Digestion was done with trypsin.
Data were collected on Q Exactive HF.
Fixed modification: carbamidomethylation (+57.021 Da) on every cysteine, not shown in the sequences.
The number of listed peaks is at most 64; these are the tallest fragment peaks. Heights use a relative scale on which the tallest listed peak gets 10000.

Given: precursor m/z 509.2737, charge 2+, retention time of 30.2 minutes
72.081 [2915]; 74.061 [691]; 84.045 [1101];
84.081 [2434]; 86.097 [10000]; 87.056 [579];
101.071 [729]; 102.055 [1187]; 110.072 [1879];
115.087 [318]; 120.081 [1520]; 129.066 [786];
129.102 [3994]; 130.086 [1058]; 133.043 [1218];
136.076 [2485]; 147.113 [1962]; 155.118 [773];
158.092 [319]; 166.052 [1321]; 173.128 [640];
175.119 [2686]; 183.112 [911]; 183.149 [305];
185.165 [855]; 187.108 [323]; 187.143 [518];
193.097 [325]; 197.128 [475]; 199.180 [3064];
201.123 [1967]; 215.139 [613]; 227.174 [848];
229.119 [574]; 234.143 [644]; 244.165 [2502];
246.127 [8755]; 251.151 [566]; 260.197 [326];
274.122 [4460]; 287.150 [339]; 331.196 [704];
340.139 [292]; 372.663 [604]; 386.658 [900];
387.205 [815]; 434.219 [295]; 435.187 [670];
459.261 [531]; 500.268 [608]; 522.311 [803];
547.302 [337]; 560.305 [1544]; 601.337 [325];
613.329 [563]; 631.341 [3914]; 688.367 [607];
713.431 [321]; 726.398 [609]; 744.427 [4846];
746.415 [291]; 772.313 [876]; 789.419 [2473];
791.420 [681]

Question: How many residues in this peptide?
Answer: Residues: 10.

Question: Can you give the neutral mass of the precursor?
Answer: The calculation (m/z − 1.00728) × 2 returns 1016.533 Da.

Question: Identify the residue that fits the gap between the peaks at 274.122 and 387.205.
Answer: A gap of 113.083 fits leucine or isoleucine (L/I), residue mass 113.084.

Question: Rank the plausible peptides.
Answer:
1. CLIATGASPK: 0.99

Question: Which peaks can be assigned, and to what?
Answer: 74.061 -> T immonium; 84.081 -> K-17 immonium; 86.097 -> L/I immonium; 101.071 -> int GA-28; 129.066 -> int GA; 129.102 -> y1-18; 130.086 -> y1-17; 133.043 -> a1; 147.113 -> y1; 199.180 -> int LI-28; 227.174 -> int LI; 244.165 -> y2; 246.127 -> a2; 274.122 -> b2; 331.196 -> y3; 387.205 -> b3; 459.261 -> y5; 500.268 -> prec-18(2+); 560.305 -> y6; 613.329 -> y7-18; 631.341 -> y7; 744.427 -> y8

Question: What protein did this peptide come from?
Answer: Apoptosis-inducing factor 1, mitochondrial (A0A7M7GBC5), residues 334 to 343 (other genes whose proteins hold it: 1).

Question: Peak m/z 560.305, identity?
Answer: m/z 560.305, ion y6, the last 6 residues (TGASPK), charge 1+.